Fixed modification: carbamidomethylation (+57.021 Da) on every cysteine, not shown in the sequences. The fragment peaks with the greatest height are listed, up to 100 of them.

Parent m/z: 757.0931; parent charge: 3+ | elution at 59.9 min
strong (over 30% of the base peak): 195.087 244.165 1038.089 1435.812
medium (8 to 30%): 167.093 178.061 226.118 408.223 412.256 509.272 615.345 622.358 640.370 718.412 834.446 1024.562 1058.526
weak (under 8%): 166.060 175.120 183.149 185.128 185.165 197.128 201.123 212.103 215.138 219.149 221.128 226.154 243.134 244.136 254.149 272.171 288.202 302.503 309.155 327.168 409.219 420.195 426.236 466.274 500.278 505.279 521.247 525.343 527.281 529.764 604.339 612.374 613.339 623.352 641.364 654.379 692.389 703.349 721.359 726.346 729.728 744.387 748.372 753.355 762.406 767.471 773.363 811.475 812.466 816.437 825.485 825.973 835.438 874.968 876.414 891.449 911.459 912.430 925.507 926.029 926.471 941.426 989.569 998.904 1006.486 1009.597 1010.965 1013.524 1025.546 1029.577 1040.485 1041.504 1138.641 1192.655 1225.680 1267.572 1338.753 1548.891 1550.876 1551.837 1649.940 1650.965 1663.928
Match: GHPGATVTLPLSENKLEIPAPK [near certain, 99%]
PTMs: none; Calculated monoisotopic mass: 2268.2478 Da; Precursor error: +4.3 ppm; Explained intensity: 57%
Marked peaks:
ion	m/z
a_2	167.093
b_2	195.087
internal-TL-H2O	197.128
internal-TV	201.123
internal-TL	215.138
internal-PGA	226.118
y_2-H2O	226.154
internal-LE	243.134
y_2	244.165
internal-PGAT	327.168
y_4	412.256
b_5	420.195
internal-PGATV	426.236
b_6	521.247
y_5	525.343
internal-PGATVT	527.281
y_11-H2O++	604.339
y_11++	613.339
y_6	654.379
b_8-H2O	703.349
y_13++	718.412
b_8	721.359
y_7	767.471
b_9-H2O	816.437
y_15++	825.485
b_9	834.446
y_19++	989.569
y_9	1009.597
y_20-NH3++	1029.577
y_20++	1038.089
y_10	1138.641
y_11	1225.680
y_12	1338.753
y_13	1435.812
y_14	1548.891
y_15	1649.940

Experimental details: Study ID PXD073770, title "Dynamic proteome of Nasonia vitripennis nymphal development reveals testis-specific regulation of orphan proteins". Taxonomy: Nasonia vitripennis. Digested with trypsin. Measured on Q Exactive HF.